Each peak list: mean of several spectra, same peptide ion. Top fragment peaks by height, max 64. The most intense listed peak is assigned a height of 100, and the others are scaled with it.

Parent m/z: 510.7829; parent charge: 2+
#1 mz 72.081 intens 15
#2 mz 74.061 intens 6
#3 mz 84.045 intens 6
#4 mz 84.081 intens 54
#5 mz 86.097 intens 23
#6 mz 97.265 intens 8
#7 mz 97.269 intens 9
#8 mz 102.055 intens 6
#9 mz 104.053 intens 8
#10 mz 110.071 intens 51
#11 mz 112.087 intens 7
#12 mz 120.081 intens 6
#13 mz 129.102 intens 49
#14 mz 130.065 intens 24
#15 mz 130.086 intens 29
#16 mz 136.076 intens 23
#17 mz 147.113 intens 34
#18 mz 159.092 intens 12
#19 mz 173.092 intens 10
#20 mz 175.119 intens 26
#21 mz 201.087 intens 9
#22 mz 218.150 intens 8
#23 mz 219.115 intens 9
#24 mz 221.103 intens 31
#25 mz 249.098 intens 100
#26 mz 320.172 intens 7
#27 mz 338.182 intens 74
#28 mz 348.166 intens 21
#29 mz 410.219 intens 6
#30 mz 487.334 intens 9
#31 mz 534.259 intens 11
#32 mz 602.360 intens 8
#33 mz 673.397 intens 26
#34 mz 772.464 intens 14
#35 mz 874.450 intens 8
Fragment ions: immonium V 72.081, a1 84.045, immonium K-NH3 84.081, immonium L/I 86.097, immonium H 110.071, immonium R-NH3 112.087, y1-H2O 129.102, y1-NH3 130.086, y1 147.113, y2 218.150, a2 221.103, b2 249.098, a3 320.172, b3 348.166, y4 487.334, y5 602.360, y6 673.397, y7 772.464, b8 874.450
Likeliest peptide: Q(pyro)HVADRLAK [confident, 99%]
Mods: cyclisation to pyroglutamate on Q1
Chemical formula: C44H73N15O13
Calculated mass: 1019.5512 Da
Protein: Ribosome-associated inhibitor A (raiA, P0AD49)
Stretches of unproven order: Q1-H2, R6-L7

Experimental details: The sample material stems from Escherichia coli. Peptide fragmentation: HCD.